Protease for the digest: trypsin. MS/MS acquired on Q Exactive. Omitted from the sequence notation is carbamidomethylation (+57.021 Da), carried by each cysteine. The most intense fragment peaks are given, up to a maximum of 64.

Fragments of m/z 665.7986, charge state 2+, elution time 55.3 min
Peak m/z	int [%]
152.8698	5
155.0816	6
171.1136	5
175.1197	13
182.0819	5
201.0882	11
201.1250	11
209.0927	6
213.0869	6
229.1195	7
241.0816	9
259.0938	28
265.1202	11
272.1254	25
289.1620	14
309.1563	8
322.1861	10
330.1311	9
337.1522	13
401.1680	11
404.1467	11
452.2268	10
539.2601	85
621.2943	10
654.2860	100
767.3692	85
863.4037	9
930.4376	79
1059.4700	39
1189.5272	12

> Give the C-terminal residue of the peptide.
Arginine [R].

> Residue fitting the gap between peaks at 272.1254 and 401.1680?
A gap of 129.0426 fits glutamate (E), residue mass 129.0426.

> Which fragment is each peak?
175.1197 [y1+]; 289.1620 [y3+]; 452.2268 [y4+]; 539.2601 [y5+]; 654.2860 [y6+]; 767.3692 [y7+]; 930.4376 [y8+]; 1059.4700 [y9+]; 272.1254 [b3+]; 401.1680 [b4+]; 201.0882 [internal AE]; 201.1250 [internal LD-CO]; 229.1195 [internal LD]; 241.0816 [internal EE-H2O]; 259.0938 [internal EE]; 330.1311 [internal AEE]

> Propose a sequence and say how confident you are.
AAEEYLDSYGGR
Probability: 99%
Next best: -

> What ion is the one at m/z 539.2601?
Peak m/z 539.2601 -> y5+: the last 5 residues (SYGGR), charge 1+.

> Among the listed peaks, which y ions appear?
y1, y3, y4, y5, y6, y7, y8 and y9.

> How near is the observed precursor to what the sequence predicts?
Referenced to the computed m/z of 665.7991, the error is -0.8 ppm.